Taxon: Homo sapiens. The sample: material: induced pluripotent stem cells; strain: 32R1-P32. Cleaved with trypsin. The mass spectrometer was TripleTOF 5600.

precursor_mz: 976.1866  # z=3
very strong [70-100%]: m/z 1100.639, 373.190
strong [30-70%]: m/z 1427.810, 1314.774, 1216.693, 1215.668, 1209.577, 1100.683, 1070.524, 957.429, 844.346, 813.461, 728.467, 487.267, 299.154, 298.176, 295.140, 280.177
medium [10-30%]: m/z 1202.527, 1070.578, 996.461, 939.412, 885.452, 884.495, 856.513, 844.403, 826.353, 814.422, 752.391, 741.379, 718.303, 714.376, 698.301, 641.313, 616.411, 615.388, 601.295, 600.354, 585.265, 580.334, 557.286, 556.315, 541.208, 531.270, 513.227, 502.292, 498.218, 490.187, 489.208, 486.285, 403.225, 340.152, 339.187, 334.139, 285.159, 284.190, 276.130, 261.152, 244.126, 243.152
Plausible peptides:
#1 AMEGTIDGSLINPTVIVDPFQILVAANK (90%)
Modifications: none
Molecular formula: C131H216N32O41S
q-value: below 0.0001
Organism: Homo sapiens
Precursor neutral mass: 2925.538 Da
Order not fixed by the main ion series: A1-T5, I6-D7, G8-V15, I16-V17, P19-F20, N27-K28
Fragment assignments:
| m/z | ion |
|---|---|
| 244.126 | y2-17 |
| 261.152 | y2 |
| 298.176 | int(PTV) |
| 403.225 | y4 |
| 490.187 | b5 |
| 502.292 | y5 |
| 585.265 | b6-18 |
| 615.388 | y6 |
| 718.303 | b7 |
| 728.467 | y7 |
| 844.346 | b9-18 |
| 856.513 | y8 |
| 957.429 | b10-18 |
| 1070.524 | b11-18 |
| 1100.639 | y10 |
| 1215.668 | y11 |
| 1427.810 | y13 |